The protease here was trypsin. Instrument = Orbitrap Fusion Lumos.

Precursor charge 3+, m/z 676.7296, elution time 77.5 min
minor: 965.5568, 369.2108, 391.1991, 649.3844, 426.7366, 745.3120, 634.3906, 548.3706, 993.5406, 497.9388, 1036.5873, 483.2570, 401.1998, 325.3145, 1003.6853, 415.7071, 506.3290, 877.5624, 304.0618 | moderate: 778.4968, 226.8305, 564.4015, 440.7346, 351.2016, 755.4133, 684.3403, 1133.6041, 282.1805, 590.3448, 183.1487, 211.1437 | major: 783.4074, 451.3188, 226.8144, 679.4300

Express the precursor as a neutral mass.
A neutral mass of 2027.167 Da follows from (m/z − 1.00728) × 3.

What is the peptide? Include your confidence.
NNRGELVPIASVVDIK(tmtpro) 0.99

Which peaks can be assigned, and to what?
183.1487 = int PI-CO | 211.1437 = int PI | 282.1805 = int PIA | 369.2108 = int PIAS | 401.1998 = int SVVD | 440.7346 = b8^2 | 451.3188 = y1 | 564.4015 = y2 | 679.4300 = y3 | 684.3403 = b6 | 755.4133 = a7 | 778.4968 = y4 | 783.4074 = b7 | 877.5624 = y5 | 993.5406 = b9 | 1133.6041 = b11-H2O

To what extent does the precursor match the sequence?
m/z (calc) = 676.7306; error = -1.5 ppm.

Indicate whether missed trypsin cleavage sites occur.
1, located after R3.

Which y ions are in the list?
y1, y2, y3, y4 and y5.